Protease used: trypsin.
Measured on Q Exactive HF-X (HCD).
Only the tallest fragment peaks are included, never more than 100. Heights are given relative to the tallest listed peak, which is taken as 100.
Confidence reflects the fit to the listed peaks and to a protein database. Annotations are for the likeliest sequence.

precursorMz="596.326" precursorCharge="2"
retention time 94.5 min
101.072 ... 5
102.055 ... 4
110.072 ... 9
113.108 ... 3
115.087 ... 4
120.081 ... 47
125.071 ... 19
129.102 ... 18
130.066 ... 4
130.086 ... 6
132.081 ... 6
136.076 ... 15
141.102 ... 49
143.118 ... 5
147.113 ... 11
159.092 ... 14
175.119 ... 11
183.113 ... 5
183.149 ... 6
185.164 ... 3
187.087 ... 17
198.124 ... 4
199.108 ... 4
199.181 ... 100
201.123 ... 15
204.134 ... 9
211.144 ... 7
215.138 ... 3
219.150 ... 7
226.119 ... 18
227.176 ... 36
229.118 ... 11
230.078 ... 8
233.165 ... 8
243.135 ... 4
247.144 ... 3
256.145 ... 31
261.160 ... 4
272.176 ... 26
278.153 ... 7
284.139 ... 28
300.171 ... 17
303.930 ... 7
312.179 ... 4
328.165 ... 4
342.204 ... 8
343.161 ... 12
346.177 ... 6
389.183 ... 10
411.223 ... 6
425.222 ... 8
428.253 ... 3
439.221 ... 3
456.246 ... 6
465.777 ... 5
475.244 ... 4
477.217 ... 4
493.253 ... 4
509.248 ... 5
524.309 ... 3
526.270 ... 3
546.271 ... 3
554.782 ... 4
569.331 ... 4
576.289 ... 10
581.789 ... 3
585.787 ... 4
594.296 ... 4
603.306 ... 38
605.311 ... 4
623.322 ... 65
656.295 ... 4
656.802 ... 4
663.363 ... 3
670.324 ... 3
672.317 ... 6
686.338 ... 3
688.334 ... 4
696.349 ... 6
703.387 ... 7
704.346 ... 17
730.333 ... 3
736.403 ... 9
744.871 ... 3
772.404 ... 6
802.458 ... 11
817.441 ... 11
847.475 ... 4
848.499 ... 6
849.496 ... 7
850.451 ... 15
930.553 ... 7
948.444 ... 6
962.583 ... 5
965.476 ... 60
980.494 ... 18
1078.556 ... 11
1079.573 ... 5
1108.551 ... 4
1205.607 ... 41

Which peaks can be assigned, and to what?
ion	m/z
y1 +K	147.11
y2 +M	278.15
y3 +F	425.22
y4 +T	526.27
y5 +P	623.32
y6 +L	736.40
y7 +N	850.45
y8 +D	965.48
y9 +L	1078.56
b2 +LL	227.18
b3 +D	342.20
b4 +N	456.25
b5 +L	569.33
y1-H2O	129.10
y1-NH3	130.09
y4-NH3	509.25
y5-H2O	605.31
y8-NH3	948.44
b4-NH3	439.22
a2	199.18
a4	428.25
internal PTF-H2O	328.17
internal LDN	343.16
internal PTF	346.18
internal PTFM	477.22
imm F	120.08

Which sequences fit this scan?
LLDNLPTFMK - firm

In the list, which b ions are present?
b2, b3, b4 and b5.

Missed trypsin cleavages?
Missed cleavages: none.